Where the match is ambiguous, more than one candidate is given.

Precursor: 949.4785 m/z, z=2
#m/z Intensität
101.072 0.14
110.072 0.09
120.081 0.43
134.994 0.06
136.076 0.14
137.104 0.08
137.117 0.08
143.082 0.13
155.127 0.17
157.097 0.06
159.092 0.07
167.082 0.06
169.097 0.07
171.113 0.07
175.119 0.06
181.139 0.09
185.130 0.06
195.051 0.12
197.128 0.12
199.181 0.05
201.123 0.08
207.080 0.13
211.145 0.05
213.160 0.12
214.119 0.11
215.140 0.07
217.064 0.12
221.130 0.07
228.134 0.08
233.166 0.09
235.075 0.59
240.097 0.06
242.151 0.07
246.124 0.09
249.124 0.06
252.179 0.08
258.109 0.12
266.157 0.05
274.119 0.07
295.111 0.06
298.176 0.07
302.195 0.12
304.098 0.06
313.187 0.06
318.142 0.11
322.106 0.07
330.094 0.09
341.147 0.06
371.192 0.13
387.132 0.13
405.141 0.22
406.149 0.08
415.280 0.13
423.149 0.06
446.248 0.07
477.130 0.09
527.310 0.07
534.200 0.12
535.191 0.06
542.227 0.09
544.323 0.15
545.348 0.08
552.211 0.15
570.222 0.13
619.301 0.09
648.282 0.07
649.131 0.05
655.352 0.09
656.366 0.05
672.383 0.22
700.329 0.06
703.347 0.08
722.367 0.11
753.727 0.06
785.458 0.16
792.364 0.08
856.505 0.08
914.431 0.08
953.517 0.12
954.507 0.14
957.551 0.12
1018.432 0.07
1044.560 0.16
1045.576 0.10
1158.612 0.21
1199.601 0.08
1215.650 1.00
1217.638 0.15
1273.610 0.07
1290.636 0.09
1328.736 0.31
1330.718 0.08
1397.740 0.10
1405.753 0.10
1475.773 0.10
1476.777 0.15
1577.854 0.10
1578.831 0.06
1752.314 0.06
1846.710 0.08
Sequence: M[Oxidation]SSTFIGNSTAIQELFK[Label:13C(6)15N(2)] (secure)
PTMs: oxidation on M1 and a heavy SILAC label on K17
Error: +2.2 ppm
Matched intensity: 53%
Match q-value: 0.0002
Source protein: Tubulin beta-3 chain (TUBB3, Q13509)
Location: 363-379
Organism: Homo sapiens
Precursor neutral mass: 1896.942 Da
Identified fragments:
mz,ion
101.072,immonium Q
120.081,immonium F
137.117,y1-H2O
155.127,y1
171.113,int IG
185.130,int AI
207.080,a2
217.064,b2-H2O
221.130,int TF-CO
235.075,b2
242.151,int IQ
249.124,int TF
258.109,b3-CH4SO
302.195,y2
304.098,b3-H2O
313.187,int AIQ
322.106,b3
371.192,int IQE
405.141,b4-H2O
415.280,y3
423.149,b4
542.227,a5
544.323,y4
552.211,b5-H2O
570.222,b5
655.352,y5-NH3
656.366,y12-NH3^2
672.383,y5
785.458,y6
856.505,y7
957.551,y8
1158.612,y10
1215.650,y11
1290.636,b13-CH4SO
1328.736,y12
1475.773,y13
1476.777,y13+i

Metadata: Material from Homo sapiens was analysed. Sample details: strain: SNU-1; material: cells; health: stomach cancer; fraction: fraction 7. Protein cleavage by trypsin. The instrument was Q Exactive, and the fragmentation method was HCD.